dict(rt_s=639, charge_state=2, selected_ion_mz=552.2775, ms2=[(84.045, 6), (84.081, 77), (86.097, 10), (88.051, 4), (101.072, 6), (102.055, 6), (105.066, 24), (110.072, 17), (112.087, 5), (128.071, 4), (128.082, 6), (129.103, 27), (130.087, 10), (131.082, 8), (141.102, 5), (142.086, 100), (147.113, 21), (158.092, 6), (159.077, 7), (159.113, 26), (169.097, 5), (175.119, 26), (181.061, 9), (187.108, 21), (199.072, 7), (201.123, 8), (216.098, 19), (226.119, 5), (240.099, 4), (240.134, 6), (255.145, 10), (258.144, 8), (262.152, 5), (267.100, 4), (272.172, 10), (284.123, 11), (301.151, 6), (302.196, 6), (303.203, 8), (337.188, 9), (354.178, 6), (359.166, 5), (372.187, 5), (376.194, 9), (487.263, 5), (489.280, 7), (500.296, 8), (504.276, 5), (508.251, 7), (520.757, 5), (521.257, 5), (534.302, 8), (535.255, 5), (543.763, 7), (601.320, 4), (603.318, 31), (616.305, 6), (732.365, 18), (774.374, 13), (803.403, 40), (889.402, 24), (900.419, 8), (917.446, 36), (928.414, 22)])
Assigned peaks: 175.119 y1+, 262.152 y2+, 376.194 y3+, 489.280 y4+, 603.318 y5+, 732.365 y6+, 803.403 y7+, 917.446 y8+, 301.151 b2+, 372.187 b3+, 158.092 y1-NH3+, 359.166 y3-NH3+, 900.419 y8-NH3+, 284.123 b2-NH3+, 354.178 b3-H2O+, 159.113 a1+, 543.763 prec-NH3++, 84.045 imm(E-H2O), 86.097 imm(L/I), 102.055 imm(E), 112.087 imm(R-NH3)
Suggested sequence: K[Carboxymethyl]NAENINSR - leaning

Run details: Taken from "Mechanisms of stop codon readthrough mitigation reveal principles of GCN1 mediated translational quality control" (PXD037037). Organisms in this study: Caenorhabditis elegans and Homo sapiens. The proteins were cleaved with trypsin. Fragment spectra were generated by HCD and measured on Q Exactive HF.